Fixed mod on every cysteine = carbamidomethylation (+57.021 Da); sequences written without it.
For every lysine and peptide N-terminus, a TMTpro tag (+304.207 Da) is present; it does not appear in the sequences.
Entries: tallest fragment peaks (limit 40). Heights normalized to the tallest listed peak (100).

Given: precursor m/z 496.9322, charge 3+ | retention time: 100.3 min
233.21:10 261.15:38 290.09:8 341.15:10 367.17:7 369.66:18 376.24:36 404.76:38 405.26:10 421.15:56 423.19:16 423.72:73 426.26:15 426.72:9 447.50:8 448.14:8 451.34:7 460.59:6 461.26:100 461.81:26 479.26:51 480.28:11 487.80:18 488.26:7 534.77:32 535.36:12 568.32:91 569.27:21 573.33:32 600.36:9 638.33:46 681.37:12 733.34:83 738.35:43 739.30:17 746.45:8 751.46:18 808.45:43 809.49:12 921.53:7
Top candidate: DAFLGLFMDR
Estimated probability: 99%
PTMs: only the fixed ones | Molecular formula: C62[13C]7H106N14[15N]2O18S | Theoretical neutral mass: 1487.7767 Da | Precursor mass error: -1.3 ppm | Cleavages seen: 6 of 9 | Protein: 5-carboxymethyl-2-hydroxymuconate semialdehyde dehydrogenase (KY5_2590c, A0A291Q7U1) | Location: 316-325 | Species: Streptomyces formicae | Observed mass: 1487.775 Da | Residues whose order the peaks leave open: D1-F3, D9-R10
Peak annotations: y2 = 290.09, y5++ = 341.15, y6++ = 369.66, b5++ = 404.76, y3 = 421.15, y7++ = 426.26, b6++ = 461.26, b7++ = 534.77, y4 = 568.32, y4 iso1 = 569.27, b8++ = 600.36, b3 = 638.33, y5 = 681.37, y6 = 738.35, y6 iso1 = 739.30, b4 = 751.46, b5 = 808.45, b5 iso1 = 809.49, b6 = 921.53

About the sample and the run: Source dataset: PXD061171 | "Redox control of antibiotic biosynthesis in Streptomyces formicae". Sampled organism(s): Streptomyces formicae. Recorded for this sample: material: whole-cell biomass; medium: SFM agar; time: 5 days growth. Enzyme: trypsin. Instrument = Orbitrap Eclipse; fragmentation = CID. Fragments were measured at unit resolution, so match them within 0.5 m/z.